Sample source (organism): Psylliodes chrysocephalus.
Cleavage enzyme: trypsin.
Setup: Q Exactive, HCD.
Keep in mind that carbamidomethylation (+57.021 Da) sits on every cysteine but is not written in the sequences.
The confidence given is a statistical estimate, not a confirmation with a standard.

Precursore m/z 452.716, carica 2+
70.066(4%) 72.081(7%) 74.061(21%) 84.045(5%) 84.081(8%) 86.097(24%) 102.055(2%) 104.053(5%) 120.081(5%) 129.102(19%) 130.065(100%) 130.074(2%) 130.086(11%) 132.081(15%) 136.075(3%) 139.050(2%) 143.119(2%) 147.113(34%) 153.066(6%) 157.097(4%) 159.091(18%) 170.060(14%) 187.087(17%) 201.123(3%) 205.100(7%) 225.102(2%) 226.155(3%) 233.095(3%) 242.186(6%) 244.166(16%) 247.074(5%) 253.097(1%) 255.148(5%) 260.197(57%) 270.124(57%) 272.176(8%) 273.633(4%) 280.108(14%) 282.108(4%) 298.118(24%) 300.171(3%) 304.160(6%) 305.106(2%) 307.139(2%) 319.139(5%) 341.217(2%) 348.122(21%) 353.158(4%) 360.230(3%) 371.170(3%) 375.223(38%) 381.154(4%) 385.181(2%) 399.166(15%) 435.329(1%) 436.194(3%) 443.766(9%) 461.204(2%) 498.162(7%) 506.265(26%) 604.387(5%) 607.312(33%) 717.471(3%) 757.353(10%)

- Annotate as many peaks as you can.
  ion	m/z
y1 +K	147.113
y2 +L	260.197
y3 +D	375.223
y4 +M	506.265
y5 +T	607.312
y5(2+)	304.160
b2 +(pyro)-QW	298.118
b3 +T	399.166
y1-H2O	129.102
y1-NH3	130.086
y2-H2O	242.186
b2-H2O	280.108
b3-H2O	381.154
a1	84.045
a2	270.124
a3	371.170
int. TM-CO	205.100
int. TM	233.095
int. MD	247.074
int. TMD	348.122
int. TMDL	461.204
imm(T)	74.061
imm(K-NH3)	84.081
imm(L/I)	86.097
imm(M)	104.053
imm(W)	159.091

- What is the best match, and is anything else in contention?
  {"(pyro)-QWTMDLK": "confident, 99%"}